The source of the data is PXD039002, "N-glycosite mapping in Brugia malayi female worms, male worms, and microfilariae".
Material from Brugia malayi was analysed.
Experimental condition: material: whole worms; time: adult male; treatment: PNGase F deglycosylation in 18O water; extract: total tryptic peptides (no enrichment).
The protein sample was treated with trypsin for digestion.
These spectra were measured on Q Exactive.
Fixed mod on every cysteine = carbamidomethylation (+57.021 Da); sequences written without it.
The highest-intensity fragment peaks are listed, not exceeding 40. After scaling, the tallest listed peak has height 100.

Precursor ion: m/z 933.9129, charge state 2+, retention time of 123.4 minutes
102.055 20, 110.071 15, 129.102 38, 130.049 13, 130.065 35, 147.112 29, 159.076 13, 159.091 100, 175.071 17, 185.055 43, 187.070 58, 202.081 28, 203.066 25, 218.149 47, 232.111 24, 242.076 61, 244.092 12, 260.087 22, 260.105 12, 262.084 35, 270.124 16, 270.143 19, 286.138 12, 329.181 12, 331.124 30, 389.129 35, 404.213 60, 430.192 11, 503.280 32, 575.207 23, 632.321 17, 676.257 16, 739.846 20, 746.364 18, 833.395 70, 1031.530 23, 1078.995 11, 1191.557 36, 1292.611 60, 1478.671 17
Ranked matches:
- DSGEWTCVVSNEVGEAK, probability 99%
Formula: C77H119N21O31S
Share of listed intensity explained: 89%
Bonds covered: 13 of 16
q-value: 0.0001
Organism: Brugia malayi
Neutral mass: 1865.811 Da
Order not fixed by the main ion series: D1-S2, G14-E15
Marked peaks: y1 147.112, y2 218.149, y4 404.213, y5 503.280, y6 632.321, y7 746.364, y8 833.395, y10 1031.530, y11 1191.557, y12 1292.611, y13^2 739.846, b2 203.066, b3 260.087, b4 389.129, b5 575.207, b6 676.257, y1-H2O 129.102, y3-H2O 329.181, b2-H2O 185.055, b3-H2O 242.076, a2 175.071, internal GE-CO 159.076, internal GE 187.070, internal SN 202.081, internal CV-CO 232.111, internal NE 244.092, internal CV 260.105, internal TC 262.084, internal EVG 286.138, internal SNE 331.124, internal VSNE 430.192, Imm-E 102.055, Imm-W 159.091